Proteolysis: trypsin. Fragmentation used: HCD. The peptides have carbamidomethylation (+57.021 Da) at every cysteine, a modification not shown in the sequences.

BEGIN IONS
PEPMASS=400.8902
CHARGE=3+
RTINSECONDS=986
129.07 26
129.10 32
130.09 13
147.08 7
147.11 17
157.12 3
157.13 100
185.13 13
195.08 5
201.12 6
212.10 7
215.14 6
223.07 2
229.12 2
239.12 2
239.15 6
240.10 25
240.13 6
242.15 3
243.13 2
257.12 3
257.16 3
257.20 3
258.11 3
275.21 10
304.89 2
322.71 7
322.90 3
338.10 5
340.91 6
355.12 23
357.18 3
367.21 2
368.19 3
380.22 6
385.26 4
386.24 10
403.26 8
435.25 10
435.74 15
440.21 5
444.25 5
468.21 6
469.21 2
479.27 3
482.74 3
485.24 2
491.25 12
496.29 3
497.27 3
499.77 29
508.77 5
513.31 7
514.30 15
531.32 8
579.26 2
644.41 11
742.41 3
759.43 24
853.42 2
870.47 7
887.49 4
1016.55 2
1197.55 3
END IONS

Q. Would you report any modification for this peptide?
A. None.

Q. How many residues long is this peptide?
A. 10 residues.

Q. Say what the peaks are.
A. y1+ +K (147.11), y2+ +K (275.21), y3+ +Q (403.26), y4+ +Q (531.32), y5+ +L (644.41), y5++ (322.71), y6+ +D (759.43), y6++ (380.22), y7+ +Q (887.49), y7++ (444.25), y8++ +E (508.77), b2+ +AI (185.13), y1-H2O+ (129.10), y1-NH3+ (130.09), y2-H2O+ (257.20), y4-H2O+ (513.31), y4-NH3+ (514.30), y6-NH3+ (742.41), y7-NH3+ (870.47), y7-H2O++ (435.25), y7-NH3++ (435.74), y8-H2O++ (499.77), a2+ (157.13), internal-DL-CO (201.12), internal-IE-CO (215.14), internal-DL (229.12), internal-EQ-H2O (240.10), internal-LQ (242.15), internal-IE (243.13), internal-QQ (257.12), internal-QK (257.16), internal-EQ (258.11), internal-QDL (357.18), internal-QDLQ (485.24)

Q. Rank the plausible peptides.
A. AIEQDLQQKK (prob. 99%)

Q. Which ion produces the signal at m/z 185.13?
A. The annotation at m/z 185.13 is b2+, which stands for the first 2 residues (AI), charge 1+.

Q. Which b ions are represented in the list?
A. b2.

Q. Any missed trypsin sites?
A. Cleavage did not occur after K9; the total is 1.